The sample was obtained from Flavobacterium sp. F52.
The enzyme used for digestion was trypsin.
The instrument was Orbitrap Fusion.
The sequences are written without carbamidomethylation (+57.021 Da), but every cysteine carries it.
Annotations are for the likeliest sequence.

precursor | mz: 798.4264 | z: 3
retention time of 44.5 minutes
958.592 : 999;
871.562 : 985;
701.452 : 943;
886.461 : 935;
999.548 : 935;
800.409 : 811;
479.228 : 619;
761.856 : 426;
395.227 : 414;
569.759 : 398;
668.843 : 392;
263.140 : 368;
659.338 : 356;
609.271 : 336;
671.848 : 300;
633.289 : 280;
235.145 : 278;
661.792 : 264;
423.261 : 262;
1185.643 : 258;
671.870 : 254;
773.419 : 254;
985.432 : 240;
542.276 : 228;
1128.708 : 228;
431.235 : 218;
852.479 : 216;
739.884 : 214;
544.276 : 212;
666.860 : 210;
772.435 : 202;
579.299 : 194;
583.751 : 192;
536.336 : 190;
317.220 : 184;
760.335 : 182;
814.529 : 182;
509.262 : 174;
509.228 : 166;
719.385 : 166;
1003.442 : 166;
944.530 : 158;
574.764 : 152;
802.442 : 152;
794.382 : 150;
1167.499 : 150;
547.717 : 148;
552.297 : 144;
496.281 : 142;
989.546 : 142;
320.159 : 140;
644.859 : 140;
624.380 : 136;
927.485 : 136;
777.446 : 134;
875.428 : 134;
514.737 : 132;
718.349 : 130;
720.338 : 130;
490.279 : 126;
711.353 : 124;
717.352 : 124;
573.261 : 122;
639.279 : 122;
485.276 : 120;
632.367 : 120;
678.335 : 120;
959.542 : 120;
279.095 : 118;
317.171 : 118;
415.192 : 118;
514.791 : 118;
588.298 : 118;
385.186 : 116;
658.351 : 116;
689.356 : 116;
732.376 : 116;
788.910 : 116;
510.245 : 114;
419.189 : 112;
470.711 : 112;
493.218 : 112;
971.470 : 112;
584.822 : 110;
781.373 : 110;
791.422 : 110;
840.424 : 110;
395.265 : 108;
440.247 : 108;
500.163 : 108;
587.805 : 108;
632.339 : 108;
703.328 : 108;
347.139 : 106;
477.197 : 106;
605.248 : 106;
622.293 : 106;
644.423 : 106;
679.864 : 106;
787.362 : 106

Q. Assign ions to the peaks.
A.
  317.220 y3 +GIK
  644.423 y6 +LTL
  701.452 y7 +G
  814.529 y8 +L
  871.562 y9 +G
  958.592 y10 +S
  536.336 y11²⁺ +I
  1128.708 y12 +G
  415.192 b7²⁺
  1003.442 b9 +SS
  583.751 b10²⁺ +Y
  633.289 b11²⁺ +V
  661.792 b12²⁺ +G
  718.349 b13²⁺ +I
  761.856 b14²⁺ +S
  875.428 b17²⁺ +GLG
  985.432 b9-H2O
  493.218 b9-H2O²⁺
  781.373 b15-H2O²⁺
  320.159 int. YVG

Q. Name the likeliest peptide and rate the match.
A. DKPMDELSSYVGISGLGLTLGIK
Match probability: 99%
Probable second peptide in the scan: VYFSVLNLYTFTK (2+, m/z 797.93): b2 263.140, y3 395.227, y5 659.338, y7 886.461, y8 999.548, y10 1185.643